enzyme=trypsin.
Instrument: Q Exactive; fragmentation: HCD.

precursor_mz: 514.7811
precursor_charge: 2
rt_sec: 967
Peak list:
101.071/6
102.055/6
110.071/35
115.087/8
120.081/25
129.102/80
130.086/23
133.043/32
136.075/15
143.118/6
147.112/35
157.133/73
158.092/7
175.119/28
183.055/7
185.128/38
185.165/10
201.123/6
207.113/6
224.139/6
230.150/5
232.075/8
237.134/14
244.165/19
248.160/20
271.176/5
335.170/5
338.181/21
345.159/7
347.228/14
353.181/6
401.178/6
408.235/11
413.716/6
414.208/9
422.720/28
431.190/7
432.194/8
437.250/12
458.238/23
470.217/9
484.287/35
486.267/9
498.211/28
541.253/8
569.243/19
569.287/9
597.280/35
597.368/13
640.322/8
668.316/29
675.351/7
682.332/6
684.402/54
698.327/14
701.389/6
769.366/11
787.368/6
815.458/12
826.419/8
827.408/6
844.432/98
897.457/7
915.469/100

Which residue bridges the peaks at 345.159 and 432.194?
Difference 87.035, in line with serine (S) (residue mass 87.032).

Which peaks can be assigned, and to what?
147.112 → y1
248.160 → y2
347.228 → y3
484.287 → y4
597.368 → y5
684.402 → y6
844.432 → y7
422.720 → y7^2+
915.469 → y8
458.238 → y8^2+
185.128 → b2
345.159 → b3
432.194 → b4
682.332 → b6
129.102 → y1-18
130.086 → y1-17
230.150 → y2-18
826.419 → y7-18
827.408 → y7-17
413.716 → y7-18^2+
414.208 → y7-17^2+
897.457 → y8-18
157.133 → a2
201.123 → internal SL
232.075 → internal AC[Carbamidomethyl]
237.134 → internal HV
338.181 → internal SLH
437.250 → internal SLHV
498.211 → internal C[Carbamidomethyl]SLH
110.071 → immonium H
133.043 → immonium C(cam)

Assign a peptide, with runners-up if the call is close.
IAC[Carbamidomethyl]SLHVTK, firm

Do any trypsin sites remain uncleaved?
None present.

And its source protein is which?
Oxidoreductase NAD-binding domain-containing protein 1 (OXNAD1, Q96HP4), residues 239 to 247.

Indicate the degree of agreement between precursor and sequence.
The theoretical value, m/z 514.7815, yields a relative error of -0.8 ppm.